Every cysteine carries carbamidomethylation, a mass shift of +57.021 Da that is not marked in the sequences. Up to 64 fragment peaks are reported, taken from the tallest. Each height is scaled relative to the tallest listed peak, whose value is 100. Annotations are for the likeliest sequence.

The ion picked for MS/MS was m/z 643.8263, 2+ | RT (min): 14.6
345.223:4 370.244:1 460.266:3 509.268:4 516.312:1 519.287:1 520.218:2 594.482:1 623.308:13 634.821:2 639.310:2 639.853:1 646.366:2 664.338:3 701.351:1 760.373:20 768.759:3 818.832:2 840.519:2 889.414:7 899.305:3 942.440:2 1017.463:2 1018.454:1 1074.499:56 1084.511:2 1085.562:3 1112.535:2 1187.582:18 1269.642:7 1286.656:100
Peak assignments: 1074.50 (y(9)); 760.37 (y(6)); 1187.58 (y(10)); 623.31 (y(5)); 889.41 (y(7)); 345.22 (y(3)); 509.27 (b(5)-H2O); 664.34 (b(6)); 942.44 (b(8)); 1017.46 (y(8)); 634.82 (precursor-H2O^2); 1112.54 (b(10))
Shortlist: {"VIGQEHYDVAR": 0.99}
Calculated monoisotopic mass: 1285.6415 Da; Error: -2.7 ppm; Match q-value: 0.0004; Protein: ATP synthase subunit beta (P43SY_001033, A0AAD5Q6R7); Protein positions: 385-395; Measured neutral mass: 1285.638 Da; Residues the ladder does not order: Y7-D8, V9-A10

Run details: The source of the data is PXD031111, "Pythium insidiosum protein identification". Taxonomy: Pythium sp. PV So7. The digest was prepared with trypsin. MS used: Bruker Daltonics micrOTOF series.